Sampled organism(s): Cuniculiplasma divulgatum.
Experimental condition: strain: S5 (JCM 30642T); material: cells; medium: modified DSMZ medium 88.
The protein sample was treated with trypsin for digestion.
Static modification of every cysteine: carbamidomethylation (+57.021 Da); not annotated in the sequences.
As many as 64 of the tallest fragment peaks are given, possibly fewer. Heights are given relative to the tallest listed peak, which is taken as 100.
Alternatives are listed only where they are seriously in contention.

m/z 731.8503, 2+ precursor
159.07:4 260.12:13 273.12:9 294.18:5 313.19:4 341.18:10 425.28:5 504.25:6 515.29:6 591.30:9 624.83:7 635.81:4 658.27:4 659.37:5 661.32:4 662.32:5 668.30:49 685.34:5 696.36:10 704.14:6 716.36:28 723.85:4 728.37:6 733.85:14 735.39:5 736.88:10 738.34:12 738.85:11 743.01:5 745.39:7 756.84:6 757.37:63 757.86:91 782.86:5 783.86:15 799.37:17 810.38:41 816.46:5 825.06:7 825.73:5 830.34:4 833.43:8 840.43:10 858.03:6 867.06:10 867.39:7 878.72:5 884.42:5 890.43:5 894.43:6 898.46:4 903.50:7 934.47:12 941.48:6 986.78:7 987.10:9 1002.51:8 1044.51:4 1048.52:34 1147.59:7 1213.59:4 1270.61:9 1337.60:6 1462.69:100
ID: GASNMLDLDAAQEK
Match confidence: tentative
Annotation: 661.32 y6; 1002.51 y9; 757.37 y7-17; 1462.69 p